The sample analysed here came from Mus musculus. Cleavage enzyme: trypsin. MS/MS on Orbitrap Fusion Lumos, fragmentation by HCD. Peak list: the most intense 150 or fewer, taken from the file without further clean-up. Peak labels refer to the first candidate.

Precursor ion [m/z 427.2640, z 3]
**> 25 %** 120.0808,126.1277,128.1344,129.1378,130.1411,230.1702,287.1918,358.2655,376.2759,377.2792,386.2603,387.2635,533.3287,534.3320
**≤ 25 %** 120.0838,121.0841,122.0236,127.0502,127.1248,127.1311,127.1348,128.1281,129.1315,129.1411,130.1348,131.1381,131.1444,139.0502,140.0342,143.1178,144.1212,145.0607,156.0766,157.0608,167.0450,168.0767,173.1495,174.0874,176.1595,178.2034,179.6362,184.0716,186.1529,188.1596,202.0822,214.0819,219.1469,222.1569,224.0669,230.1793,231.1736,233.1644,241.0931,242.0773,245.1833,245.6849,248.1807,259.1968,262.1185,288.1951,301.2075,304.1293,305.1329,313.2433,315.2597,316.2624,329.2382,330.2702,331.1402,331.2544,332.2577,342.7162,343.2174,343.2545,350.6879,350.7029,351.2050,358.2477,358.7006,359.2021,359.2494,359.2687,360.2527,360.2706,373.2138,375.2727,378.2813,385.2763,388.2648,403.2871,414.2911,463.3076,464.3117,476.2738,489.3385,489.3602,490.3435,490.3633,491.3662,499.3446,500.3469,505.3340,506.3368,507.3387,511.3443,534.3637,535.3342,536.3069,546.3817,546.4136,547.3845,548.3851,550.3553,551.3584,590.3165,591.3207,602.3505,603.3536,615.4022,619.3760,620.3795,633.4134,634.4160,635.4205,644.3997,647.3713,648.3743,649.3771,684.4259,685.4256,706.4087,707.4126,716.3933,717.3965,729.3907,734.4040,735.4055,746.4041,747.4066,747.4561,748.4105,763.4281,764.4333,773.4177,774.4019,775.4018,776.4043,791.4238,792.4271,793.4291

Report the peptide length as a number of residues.
Residues: 8.

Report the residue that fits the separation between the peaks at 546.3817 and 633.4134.
The residue mass of serine (S) is 87.0320, which matches the gap of 87.0317.

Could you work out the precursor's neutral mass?
1278.770 Da, found by subtracting 1.00728 from the m/z and multiplying the difference by 3.

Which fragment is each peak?
376.2759: y(1) +K[TMT6plex]; 489.3602: y(2) +L; 245.1833: y(2)++; 546.3817: y(3) +G; 633.4134: y(4) +S; 747.4561: y(5) +N; 287.1918: b(1) +[TMT6plex]-G; 386.2603: b(2) +V; 533.3287: b(3) +F; 647.3713: b(4) +N; 734.4040: b(5) +S; 791.4238: b(6) +G; 359.2494: y(1)-NH3; 615.4022: y(4)-H2O; 716.3933: b(5)-H2O; 773.4177: b(6)-H2O; 774.4019: b(6)-NH3; 259.1968: a(1); 358.2655: a(2); 505.3340: a(3); 619.3760: a(4); 706.4087: a(5); 763.4281: a(6); 127.0502: internal SG-H2O; 145.0607: internal SG; 174.0874: internal NS-CO; 184.0716: internal NS-H2O; 202.0822: internal NS; 262.1185: internal FN; 120.0808: F immonium; 230.1702: whole tag; 126.1277: reporter ion; 127.1248: reporter ion; 127.1311: reporter ion; 127.1348: reporter ion; 128.1281: reporter ion; 128.1344: reporter ion; 129.1315: reporter ion; 129.1378: reporter ion; 129.1411: reporter ion; 130.1348: reporter ion; 130.1411: reporter ion; 131.1381: reporter ion; 131.1444: reporter ion; 121.0841: F immonium iso1; 231.1736: whole tag iso1; 288.1951: b(1) iso1; 360.2527: y(1)-NH3 iso1; 377.2792: y(1) iso1; 378.2813: y(1) iso2; 387.2635: b(2) iso1; 388.2648: b(2) iso2; 490.3633: y(2) iso1; 491.3662: y(2) iso2; 547.3845: y(3) iso1; 548.3851: y(3) iso2; 634.4160: y(4) iso1; 635.4205: y(4) iso2

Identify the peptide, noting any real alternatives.
[TMT6plex]-GVFNSGLK[TMT6plex] 99%

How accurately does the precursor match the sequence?
With a calculated m/z of 427.2640, the error comes to 0.0 ppm.

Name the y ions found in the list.
y1, y2, y3, y4 and y5.

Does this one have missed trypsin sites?
Zero.

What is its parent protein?
Succinate--CoA ligase [GDP-forming] subunit beta, mitochondrial (Suclg2, Q9Z2I8), residues 95 to 102.